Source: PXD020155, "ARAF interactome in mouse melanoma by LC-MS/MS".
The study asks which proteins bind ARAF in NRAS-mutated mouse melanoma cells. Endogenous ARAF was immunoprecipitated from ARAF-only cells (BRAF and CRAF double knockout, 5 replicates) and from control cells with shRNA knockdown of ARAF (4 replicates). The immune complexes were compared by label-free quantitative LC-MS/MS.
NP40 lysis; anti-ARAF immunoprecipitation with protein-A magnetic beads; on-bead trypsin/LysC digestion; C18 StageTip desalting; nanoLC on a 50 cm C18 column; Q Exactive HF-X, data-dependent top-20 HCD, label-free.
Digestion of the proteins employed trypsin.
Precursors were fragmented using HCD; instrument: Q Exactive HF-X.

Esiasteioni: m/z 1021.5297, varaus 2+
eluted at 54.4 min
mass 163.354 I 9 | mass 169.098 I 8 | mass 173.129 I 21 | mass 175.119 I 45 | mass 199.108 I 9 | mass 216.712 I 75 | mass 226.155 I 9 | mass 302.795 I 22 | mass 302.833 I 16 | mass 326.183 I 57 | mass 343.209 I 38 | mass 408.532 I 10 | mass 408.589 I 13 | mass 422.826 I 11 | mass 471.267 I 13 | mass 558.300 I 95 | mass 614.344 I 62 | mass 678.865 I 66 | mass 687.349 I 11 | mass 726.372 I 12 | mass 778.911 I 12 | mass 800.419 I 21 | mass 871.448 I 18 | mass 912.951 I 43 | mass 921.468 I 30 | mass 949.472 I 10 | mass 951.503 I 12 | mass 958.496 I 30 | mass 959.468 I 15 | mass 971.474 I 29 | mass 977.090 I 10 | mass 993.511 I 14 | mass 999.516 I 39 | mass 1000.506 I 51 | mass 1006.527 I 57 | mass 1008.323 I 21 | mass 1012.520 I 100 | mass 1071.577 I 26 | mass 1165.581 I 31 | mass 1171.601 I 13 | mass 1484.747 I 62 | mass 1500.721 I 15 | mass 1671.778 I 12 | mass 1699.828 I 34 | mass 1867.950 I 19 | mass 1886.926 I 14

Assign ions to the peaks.
175.12 = y1 +R | 343.21 = y3 +PA | 471.27 = y4 +Q | 558.30 = y5 +S | 687.35 = y6 +E | 800.42 = y7 +L | 871.45 = y8 +A | 958.50 = y9 +S | 1071.58 = y10 +I | 614.34 = y11++ +R | 678.87 = y12++ +E | 778.91 = y14++ +AE | 921.47 = y17++ +PTS | 971.47 = b9 | 1171.60 = b11 +IS | 1484.75 = b14 +ALE | 1699.83 = b16 +SQ | 1867.95 = b18 +PA | 326.18 = y3-NH3 | 912.95 = y17-NH3++ | 173.13 = a2 | 1012.52 = precursor-H2O++ | 169.10 = internal-PA | 199.11 = internal-PT

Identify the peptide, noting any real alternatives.
#1 SLPTSAEERISALESQPAR: very high